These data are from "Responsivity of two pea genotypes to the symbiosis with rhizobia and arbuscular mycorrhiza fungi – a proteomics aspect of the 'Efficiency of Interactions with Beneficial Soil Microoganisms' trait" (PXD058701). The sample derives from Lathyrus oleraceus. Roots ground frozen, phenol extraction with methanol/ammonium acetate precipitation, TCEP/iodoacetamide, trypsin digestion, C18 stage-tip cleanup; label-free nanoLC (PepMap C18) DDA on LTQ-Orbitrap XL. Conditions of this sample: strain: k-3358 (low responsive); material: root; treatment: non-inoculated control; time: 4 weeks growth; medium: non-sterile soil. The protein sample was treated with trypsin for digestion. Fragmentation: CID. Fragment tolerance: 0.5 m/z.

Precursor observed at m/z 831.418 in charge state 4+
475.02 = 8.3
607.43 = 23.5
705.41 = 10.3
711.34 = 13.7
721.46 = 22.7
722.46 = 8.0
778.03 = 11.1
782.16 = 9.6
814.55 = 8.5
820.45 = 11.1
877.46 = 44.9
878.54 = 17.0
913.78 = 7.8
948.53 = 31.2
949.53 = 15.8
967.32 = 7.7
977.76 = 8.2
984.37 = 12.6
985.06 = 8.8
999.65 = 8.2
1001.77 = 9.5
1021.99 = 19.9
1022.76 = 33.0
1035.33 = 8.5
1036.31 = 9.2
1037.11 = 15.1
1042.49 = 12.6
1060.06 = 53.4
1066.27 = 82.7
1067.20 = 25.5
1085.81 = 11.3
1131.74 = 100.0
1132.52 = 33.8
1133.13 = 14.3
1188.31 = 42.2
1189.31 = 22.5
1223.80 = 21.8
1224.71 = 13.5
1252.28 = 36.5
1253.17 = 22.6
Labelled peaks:
| m/z | ion |
|---|---|
| 607.43 | y5 |
| 721.46 | y6 +N |
| 820.45 | y7 +V |
| 877.46 | y8 +G |
| 948.53 | y9 +A |
| 475.02 | y9²⁺ |
| 977.76 | y17²⁺ |
| 1035.33 | y18²⁺ +D |
| 1085.81 | y19²⁺ +T |
| 999.65 | y26³⁺ |
| 1042.49 | y27³⁺ +Q |
| 1022.76 | b9 |
| 814.55 | b14²⁺ |
| 1001.77 | b17²⁺ +FAR |
| 1066.27 | b18²⁺ +E |
| 711.34 | b18³⁺ |
| 1131.74 | b19²⁺ +M |
| 1188.31 | b20²⁺ +I |
| 1223.80 | b21²⁺ +A |
| 1252.28 | b22²⁺ +G |
| 984.37 | b26³⁺ |
| 1021.99 | b27³⁺ +I |
| 722.46 | y6 iso1 |
| 878.54 | y8 iso1 |
| 949.53 | y9 iso1 |
Candidate: VVQVDHSAWMTDEEFAREMIAGVNPHIIK
Probability correct: 99%
Mods: none; Formula: C147H228N40O44S2; Cleavages seen: 17 of 28; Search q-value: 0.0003; Measured neutral mass: 3321.643 Da